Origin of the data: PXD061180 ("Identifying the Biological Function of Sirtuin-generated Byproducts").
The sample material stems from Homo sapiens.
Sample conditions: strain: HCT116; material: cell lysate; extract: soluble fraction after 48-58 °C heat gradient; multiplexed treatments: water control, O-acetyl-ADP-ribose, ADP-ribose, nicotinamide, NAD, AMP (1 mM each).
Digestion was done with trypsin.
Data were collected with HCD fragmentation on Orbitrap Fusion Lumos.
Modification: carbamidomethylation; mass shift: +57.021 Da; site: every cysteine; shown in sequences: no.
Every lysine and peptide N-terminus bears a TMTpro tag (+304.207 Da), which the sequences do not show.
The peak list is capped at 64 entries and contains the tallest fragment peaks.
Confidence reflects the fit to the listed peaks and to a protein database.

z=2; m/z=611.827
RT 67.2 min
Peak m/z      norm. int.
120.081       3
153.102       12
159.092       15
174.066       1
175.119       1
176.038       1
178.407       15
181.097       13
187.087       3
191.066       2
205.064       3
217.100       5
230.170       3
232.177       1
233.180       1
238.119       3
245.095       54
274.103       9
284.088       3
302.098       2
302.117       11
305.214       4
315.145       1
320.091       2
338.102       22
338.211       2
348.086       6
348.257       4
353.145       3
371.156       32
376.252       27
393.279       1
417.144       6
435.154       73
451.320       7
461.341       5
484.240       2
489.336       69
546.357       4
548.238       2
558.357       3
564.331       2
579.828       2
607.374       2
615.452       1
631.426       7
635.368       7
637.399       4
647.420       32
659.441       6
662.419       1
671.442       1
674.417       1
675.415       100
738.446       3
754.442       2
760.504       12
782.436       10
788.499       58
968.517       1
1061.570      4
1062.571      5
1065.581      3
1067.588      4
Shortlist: {"ALWLPM[+15.9949]GD": "firm, 99%"}
Mods: oxidation on M6
Monoisotopic mass: 1221.6388 Da
Matched intensity: 78%
Bonds covered: 6 of 7
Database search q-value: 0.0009
Protein match: Aldehyde dehydrogenase family 16 member A1 (ALDH16A1, Q8IZ83)
Location: 795-802
Taxon: Homo sapiens
Observed mass: 1221.639 Da
Residues whose order the peaks leave open: G7-D8
Marked peaks:
mz,ion
159.09,W immonium
191.07,y2
205.06,int(M[+15.9949]G)
217.10,int(PM[+15.9949]-CO)
245.10,int(PM[+15.9949])
274.10,y3-CH4SO
302.12,int(PM[+15.9949]G)
305.21,intact tag
320.09,y3-H2O
338.10,y3
348.26,a1
371.16,y4-CH4SO
376.25,b1
417.14,y4-H2O
435.15,y4
461.34,a2
484.24,y5-CH4SO
489.34,b2
548.24,y5
579.83,precursor-CH4SO++
647.42,a3
675.42,b3
760.50,a4
788.50,b4